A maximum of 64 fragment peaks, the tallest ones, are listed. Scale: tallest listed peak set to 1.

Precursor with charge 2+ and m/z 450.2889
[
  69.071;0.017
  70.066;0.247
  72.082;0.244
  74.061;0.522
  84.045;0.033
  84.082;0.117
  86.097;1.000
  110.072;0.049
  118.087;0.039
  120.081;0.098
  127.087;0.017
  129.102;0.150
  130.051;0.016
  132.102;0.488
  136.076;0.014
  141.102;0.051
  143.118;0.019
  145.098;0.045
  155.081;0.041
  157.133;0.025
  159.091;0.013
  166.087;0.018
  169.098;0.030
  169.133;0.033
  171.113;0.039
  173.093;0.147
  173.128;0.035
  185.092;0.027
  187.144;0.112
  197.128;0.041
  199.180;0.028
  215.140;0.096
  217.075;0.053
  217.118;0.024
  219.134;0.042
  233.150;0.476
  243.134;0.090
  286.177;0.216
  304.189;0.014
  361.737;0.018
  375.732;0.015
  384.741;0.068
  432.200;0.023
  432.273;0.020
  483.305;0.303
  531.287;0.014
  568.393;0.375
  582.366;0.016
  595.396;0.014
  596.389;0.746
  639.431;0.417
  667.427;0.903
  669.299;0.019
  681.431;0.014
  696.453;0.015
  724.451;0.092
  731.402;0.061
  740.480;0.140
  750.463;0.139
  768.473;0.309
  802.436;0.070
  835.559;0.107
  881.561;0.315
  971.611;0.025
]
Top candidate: RVIGGIATI
Probability correct: 0.98
Not ruled out: none in contention
Modifications: none | Monoisotopic mass: 898.5600 Da | Intensity explained: 75% | Bonds covered: 4 of 8 | Taxon: Homo sapiens | Observed mass: 898.563 Da
Interpreted peaks: 132.10 (y1), 233.15 (y2), 304.19 (y3), 483.31 (b5), 596.39 (b6), 667.43 (b7), 768.47 (b8), 384.74 (b8^2), 215.14 (y2-18), 286.18 (y3-18), 750.46 (b8-18), 375.73 (b8-18^2), 568.39 (a6), 639.43 (a7), 740.48 (a8), 143.12 (int(IG-28)), 145.10 (int(AT-28)), 155.08 (int(AT-18)), 171.11 (int(IG)), 173.09 (int(AT)), 72.08 (immonium V), 74.06 (immonium T), 86.10 (immonium L/I)

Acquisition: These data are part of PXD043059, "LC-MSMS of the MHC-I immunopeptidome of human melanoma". The biological material was derived from Homo sapiens. Recorded for this sample: extract: MHC class I immunoprecipitated peptides. Protease: none. Spectra were acquired on orbitrap.